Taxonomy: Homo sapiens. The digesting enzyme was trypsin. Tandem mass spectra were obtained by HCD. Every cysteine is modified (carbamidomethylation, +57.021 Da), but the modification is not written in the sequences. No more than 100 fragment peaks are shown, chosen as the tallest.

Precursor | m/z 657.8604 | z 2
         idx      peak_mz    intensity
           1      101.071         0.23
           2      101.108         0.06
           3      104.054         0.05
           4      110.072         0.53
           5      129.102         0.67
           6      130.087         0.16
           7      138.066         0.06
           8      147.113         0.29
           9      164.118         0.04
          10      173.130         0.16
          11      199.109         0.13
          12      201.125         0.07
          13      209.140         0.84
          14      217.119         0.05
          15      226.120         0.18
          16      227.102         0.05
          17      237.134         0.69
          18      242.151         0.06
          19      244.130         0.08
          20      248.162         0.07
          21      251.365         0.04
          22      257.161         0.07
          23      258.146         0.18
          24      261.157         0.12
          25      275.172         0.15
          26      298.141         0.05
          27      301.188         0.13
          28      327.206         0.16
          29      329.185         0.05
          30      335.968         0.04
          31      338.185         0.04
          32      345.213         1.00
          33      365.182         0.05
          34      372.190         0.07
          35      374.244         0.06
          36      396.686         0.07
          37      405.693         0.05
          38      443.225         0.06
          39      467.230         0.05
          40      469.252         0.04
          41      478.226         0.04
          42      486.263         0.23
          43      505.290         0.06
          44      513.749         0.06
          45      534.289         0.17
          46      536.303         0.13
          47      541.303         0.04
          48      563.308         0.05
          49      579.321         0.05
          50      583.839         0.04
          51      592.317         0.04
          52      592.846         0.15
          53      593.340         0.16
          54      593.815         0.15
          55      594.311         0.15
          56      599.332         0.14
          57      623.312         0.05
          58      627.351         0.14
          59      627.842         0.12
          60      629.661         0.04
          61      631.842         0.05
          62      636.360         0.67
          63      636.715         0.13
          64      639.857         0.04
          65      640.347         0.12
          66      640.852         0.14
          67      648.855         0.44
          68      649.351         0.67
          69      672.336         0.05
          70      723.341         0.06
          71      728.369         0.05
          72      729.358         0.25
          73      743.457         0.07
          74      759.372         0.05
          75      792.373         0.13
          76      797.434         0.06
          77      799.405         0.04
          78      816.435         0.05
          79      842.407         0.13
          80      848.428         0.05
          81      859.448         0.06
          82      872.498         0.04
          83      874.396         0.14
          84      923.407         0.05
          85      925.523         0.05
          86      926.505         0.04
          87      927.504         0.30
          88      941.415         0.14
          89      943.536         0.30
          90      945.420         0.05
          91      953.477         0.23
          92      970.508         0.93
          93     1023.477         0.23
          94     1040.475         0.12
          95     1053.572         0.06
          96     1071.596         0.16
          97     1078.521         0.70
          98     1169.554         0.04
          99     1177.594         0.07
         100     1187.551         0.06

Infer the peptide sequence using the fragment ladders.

For the precursor at m/z 657.8604 in charge state 2+, the neutral mass is 1313.706 Da.

Stepping through the y ions from the C-terminus, beginning from water plus a proton (19.018):
y1 147.113: +128.095 = K
y2 248.162: +101.049 = T
y3 345.213: +97.051 = P
y 743.457: +398.244 = a gap (residues unknown)
y 872.498: +129.041 = E
y 943.536: +71.038 = A
y 1071.596: +128.060 = Q
From the last y ion to the whole peptide (MH+): 243.12 = possibly D + K, or G + W, or R + S (order not shown)

b series, N-terminal residue first, counted from a proton (1.007):
b2 244.130: +243.123 = possibly D + K, or R + S (order not shown)
b3 372.190: +128.060 = Q
b4 443.225: +71.035 = A
b6 728.369: +285.144 = possibly E + R, or V + W (order not shown)
b7 842.407: +114.038 = N
b8 970.508: +128.101 = K
From the last b ion to the whole peptide (MH+, less water): 326.19 = a gap (residues unknown)

Joining the ladders at b 728.369 and y 743.457: 156.11 = R

The steps fix {243.123}QAERNKPTK, where a mass stands for residues that they leave open.

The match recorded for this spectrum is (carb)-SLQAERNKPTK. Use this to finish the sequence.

243.123 = (carb)-SL (calculated 243.122)
Its calculated mass is 1313.705 Da, and the precursor gives 1313.706.

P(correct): 0.99
Peak labels: y1 (147.113), y2 (248.162), y3 (345.213), y6 (743.457), y7 (872.498), y8 (943.536), y9 (1071.596), y9^2 (536.303), y10^2 (592.846), b2 (244.130), b3 (372.190), b4 (443.225), b6 (728.369), b7 (842.407), b8 (970.508), b9^2 (534.289), y1-H2O (129.102), y1-NH3 (130.087), y3-H2O (327.206), y8-H2O (925.523), y8-NH3 (926.505), y9-H2O (1053.572), y10-H2O^2 (583.839), b2-H2O (226.120), b8-NH3 (953.477), prec-H2O^2 (648.855), prec-NH3^2 (649.351), Imm-Q (101.071), Imm-K (101.108)
Probably mixed in: RKAEEDPEAADSGEPQNK (3+, m/z 657.64): y2 (261.157), y6 (672.336), b6 (729.358), y7 (759.372), y8 (874.396)